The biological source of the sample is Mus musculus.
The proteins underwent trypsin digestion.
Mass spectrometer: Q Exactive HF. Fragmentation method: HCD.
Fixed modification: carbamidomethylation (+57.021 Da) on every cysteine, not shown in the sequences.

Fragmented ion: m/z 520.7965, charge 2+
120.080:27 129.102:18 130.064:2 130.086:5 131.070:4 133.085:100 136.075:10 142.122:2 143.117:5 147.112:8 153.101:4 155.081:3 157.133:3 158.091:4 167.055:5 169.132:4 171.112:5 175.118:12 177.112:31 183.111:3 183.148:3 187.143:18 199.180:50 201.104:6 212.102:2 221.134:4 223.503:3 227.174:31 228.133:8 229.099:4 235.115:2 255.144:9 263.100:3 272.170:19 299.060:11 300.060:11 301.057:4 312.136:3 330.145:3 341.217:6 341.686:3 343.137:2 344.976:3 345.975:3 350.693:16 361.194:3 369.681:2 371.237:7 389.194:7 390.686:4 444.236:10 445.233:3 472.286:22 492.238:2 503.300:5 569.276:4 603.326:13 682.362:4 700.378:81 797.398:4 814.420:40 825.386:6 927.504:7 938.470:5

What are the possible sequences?
* ILNPMTVPR | 99%

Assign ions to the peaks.
175.118 is y_1; 272.170 is y_2; 371.237 is y_3; 472.286 is y_4; 603.326 is y_5; 700.378 is y_6; 350.693 is y_6²⁺; 814.420 is y_7; 927.504 is y_8; 227.174 is b_2; 341.217 is b_3; 158.091 is y_1-NH3; 255.144 is y_2-NH3; 228.133 is y_4-NH3²⁺; 682.362 is y_6-H2O; 341.686 is y_6-H2O²⁺; 797.398 is y_7-NH3; 199.180 is a_2; 201.104 is internal PM-CO; 212.102 is internal NP; 229.099 is internal PM; 312.136 is internal PMT-H2O; 330.145 is internal PMT